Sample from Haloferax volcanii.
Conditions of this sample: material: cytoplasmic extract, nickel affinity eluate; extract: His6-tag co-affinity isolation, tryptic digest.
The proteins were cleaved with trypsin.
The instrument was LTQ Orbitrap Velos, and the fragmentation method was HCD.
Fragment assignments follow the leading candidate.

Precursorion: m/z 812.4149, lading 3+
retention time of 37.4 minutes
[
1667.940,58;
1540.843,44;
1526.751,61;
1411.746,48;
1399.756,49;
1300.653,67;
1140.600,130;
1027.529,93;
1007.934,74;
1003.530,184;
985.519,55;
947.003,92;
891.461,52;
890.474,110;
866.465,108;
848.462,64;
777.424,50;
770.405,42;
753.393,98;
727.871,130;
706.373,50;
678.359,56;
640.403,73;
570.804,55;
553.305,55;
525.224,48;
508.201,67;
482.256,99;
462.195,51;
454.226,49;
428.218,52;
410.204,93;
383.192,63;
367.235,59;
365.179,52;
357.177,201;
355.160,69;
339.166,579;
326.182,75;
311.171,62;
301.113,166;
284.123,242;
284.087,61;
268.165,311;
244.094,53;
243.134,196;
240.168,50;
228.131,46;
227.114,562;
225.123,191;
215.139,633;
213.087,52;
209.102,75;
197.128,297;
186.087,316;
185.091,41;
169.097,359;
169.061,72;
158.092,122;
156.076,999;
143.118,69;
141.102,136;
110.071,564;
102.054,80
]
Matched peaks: y1 (156.076), a2 (215.139), b3-H2O (339.166), imm(H) (110.071), y2 (227.114), int(PA) (169.097), int(NA) (186.087), int(PAV) (268.165), int(ADP) (284.123), b3 (357.177), b2 (243.134), b2-H2O (225.123), y10 (1003.530), int(NAD) (301.113), int(PA-CO) (141.102), y11 (1140.600), int(NA-CO) (158.092), y9 (866.465), y8 (753.393), b4-H2O (410.204), y19^2 (947.003), a1 (102.054), y3 (326.182), y2-H2O (209.102), int(ADPA) (355.160), y9-H2O (848.462), int(DPAV) (383.192), y15 (1526.751), int(PAVV) (367.235), y11^2 (570.804), y6 (553.305), y10-H2O (985.519), int(EGG) (244.094), int(DP) (213.087), b9-H2O (891.461), b4 (428.218), y14^2 (706.373), y14 (1411.746), b5-H2O (525.224), int(DP-CO) (185.091)
Proposed sequence: ELNADPAVVDSALHHLAEGGLVAH
Match confidence: 99%
Theoretical neutral mass: 2434.2241 Da; Precursor mass error: -0.5 ppm; Intensity explained: 80%; Bond coverage: 14 of 23; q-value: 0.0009; From protein: Conditioned medium-induced protein 2 (cmi2, Q8X276); Location: 186-209; Neutral mass: 2434.223 Da; Specificity: one end was not made by the enzyme; Order taken from the database: E1-L2, P6-V9, S11-L13, A17-E18, G19-L21